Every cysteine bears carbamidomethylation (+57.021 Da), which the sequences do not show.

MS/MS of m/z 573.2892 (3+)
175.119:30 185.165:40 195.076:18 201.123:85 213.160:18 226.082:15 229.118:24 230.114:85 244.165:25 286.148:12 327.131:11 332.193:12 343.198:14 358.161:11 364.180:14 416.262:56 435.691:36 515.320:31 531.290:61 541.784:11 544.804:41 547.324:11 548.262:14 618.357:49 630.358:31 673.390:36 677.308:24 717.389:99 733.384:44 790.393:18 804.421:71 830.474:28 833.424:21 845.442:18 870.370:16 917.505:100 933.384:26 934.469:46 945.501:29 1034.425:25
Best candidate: ENTYKHDISVDIQR (prob. 0.99)
Modifications: none | Calculated monoisotopic mass: 1716.8431 Da | Precursor mass error: +1.5 ppm | Cleavages seen: 8 of 13 | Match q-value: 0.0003 | From protein: Apolipoprotein B-100 (LOC106571178, A0A1S3M854) | Neutral mass: 1716.846 Da | Residues the ladder does not order: E1-K5, I12-Q13
What each peak is: 175.119 = y1 | 226.082 = b2-H2O | 286.148 = y2-NH3 | 327.131 = b3-H2O | 416.262 = y3 | 435.691 = b7-H2O 2+ | 531.290 = y4 | 541.784 = y9 2+ | 630.358 = y5 | 717.389 = y6 | 830.474 = y7 | 870.370 = b7-H2O | 945.501 = y8
Probably mixed in: LVTCSAPTGIK (2+, m/z 573.81): 213.160 = b2 | 515.320 = y5 | 673.390 = y7 | 833.424 = y8 | 934.469 = y9

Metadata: The sample was prepared from Salmo salar. Sample details: material: blood plasma. Protein cleavage by trypsin. The measurements were made on Q Exactive.